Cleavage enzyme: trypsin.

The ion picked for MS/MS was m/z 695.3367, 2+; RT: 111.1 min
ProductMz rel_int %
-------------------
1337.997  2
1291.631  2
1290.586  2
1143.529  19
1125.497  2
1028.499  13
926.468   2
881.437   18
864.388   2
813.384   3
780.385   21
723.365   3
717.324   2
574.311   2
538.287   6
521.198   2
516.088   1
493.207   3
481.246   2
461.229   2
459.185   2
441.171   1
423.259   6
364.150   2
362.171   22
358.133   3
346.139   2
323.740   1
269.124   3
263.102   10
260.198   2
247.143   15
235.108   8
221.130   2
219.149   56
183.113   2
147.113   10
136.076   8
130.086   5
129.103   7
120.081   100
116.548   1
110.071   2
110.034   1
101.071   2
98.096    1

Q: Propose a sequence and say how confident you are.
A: VFDFTGANDYIK (confidence 0.99)

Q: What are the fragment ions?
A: 120.081 is imm F; 219.149 is a2; 362.171 is b3; 780.385 is y7; 1143.529 is y10; 881.437 is y8; 247.143 is b2; 1028.499 is y9; 147.113 is y1; 263.102 is FD internal; 235.108 is FD-28 internal; 136.076 is imm Y; 129.103 is y1-18; 538.287 is y4; 423.259 is y3; 130.086 is y1-17; 723.365 is y6; 358.133 is GAND internal; 364.150 is DFT internal; 260.198 is y2; 1290.586 is y11; 346.139 is DFT-18 internal

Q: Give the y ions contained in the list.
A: y1, y2, y3, y4, y6, y7, y8, y9, y10 and y11.